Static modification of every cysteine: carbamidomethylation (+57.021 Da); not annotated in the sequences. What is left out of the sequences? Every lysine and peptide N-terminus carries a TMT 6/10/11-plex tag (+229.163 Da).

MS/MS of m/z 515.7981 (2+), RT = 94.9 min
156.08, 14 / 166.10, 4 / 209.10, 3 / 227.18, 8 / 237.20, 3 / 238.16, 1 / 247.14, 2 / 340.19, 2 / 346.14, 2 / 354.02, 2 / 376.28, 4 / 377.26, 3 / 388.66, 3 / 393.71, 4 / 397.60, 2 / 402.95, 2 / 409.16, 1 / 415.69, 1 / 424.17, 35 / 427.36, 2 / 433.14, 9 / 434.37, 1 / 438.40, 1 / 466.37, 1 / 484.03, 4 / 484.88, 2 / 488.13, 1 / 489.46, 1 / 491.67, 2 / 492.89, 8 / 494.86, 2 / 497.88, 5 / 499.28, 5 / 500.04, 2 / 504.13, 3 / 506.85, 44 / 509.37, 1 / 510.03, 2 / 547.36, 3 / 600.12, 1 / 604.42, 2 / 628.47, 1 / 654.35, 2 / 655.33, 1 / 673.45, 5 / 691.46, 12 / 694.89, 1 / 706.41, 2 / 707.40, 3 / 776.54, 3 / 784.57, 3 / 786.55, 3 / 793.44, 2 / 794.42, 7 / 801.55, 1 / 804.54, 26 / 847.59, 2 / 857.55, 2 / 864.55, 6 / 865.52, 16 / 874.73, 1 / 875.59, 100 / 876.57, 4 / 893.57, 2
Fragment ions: b7 at 875.59; precursor-H2O++ at 506.85; b6 at 804.54; y1 at 156.08; b5 at 691.46; y2 at 227.18; b5-H2O at 673.45; b7 isotope at 876.57; a6 at 776.54; b6-H2O at 786.55; b3 at 547.36; y2-H2O at 209.10; b1 at 377.26
Possible peptides:
* FGLGSLAH [confident, 99%]
PTMs: only the fixed ones | Chemical formula: C45[13C]4H76N11[15N]O12 | Intensity explained: 56% | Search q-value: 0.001 | Taxon: Homo sapiens | Measured neutral mass: 1029.582 Da | Order not fixed by the main ion series: G2-L3, G4-S5

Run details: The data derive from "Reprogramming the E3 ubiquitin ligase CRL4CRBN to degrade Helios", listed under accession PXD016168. Species: Homo sapiens. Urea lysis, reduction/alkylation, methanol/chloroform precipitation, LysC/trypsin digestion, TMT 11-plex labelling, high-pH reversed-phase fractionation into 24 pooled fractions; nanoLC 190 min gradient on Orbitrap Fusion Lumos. Experimental condition: run type: fraction series; strain: Jurkat; material: cells; health: T-cell acute lymphoblastic leukemia cell line; time: 4 hours; tmt channels: vehicle (DMSO) x3, ALV1 1 µM, ALV2 1 µM; fraction: 22. Protease: trypsin. Mass spectrometer: Orbitrap Fusion Lumos. Fragmentation method: CID. Expect fragment mass errors of up to 0.5 m/z.